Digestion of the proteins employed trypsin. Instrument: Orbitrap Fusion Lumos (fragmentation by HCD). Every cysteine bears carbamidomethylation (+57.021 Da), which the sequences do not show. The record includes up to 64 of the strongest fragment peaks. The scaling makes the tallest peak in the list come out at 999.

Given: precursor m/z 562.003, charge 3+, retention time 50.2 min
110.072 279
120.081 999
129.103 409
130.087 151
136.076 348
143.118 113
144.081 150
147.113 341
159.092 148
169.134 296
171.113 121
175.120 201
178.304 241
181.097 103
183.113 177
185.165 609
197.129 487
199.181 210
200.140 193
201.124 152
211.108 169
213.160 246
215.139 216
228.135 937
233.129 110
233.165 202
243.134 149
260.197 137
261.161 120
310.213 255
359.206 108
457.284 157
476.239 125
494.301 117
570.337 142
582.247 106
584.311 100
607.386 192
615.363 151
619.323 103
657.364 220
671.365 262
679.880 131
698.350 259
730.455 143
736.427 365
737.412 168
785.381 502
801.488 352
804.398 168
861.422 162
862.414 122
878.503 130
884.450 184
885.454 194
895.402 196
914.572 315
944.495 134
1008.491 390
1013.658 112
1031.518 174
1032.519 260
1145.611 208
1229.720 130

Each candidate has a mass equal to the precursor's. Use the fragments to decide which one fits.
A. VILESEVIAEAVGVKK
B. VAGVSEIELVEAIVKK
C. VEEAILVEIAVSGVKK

VILESEVIAEAVGVKK, choice A.

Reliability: very high
Ions assigned:
129.103 y1-H2O+
130.087 y1-NH3+
147.113 y1+
185.165 a2+
213.160 b2+
228.135 AVG internal
615.363 y12++
671.365 b6+
679.880 y13++
730.455 y7+
736.427 y14++
801.488 y8+
914.572 y9+
1229.720 y12+